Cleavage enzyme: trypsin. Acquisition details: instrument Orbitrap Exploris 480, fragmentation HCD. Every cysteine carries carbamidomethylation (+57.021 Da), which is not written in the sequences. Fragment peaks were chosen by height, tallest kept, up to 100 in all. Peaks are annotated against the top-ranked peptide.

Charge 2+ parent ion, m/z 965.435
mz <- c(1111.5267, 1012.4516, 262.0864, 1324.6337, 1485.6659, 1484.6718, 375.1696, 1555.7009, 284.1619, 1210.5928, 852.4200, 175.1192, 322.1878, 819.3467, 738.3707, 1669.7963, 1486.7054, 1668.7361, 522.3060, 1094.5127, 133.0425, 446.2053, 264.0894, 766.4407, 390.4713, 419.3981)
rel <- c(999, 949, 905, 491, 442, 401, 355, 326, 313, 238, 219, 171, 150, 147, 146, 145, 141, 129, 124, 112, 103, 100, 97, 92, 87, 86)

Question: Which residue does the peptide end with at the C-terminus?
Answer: Arginine (R).

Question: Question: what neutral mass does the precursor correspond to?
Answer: By the relation M = (m/z − 1.00728) × 2, M is 1928.855 Da.

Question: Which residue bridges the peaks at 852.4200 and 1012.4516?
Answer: The residue mass of cysteine (C) with carbamidomethylation is 160.0306, which matches the gap of 160.0316.

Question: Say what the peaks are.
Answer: y1 +R (175.1192), y2 +F (322.1878), y4 +TV (522.3060), y6 +SE (738.3707), y7 +N (852.4200), y8 +C (1012.4516), y9 +V (1111.5267), y10 +V (1210.5928), y11 +N (1324.6337), y12 +C (1484.6718), y13 +A (1555.7009), b2 +TC (262.0864), b3 +L (375.1696), b4 +A (446.2053), b7 +CNV (819.3467), imm. C(cam) (133.0425), y12 13C (1485.6659)

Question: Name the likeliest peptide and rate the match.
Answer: TCLACNVVCNSETVFR [99%]

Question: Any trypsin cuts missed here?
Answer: None.

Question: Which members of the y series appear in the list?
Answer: y1, y2, y4, y6, y7, y8, y9, y10, y11, y12 and y13.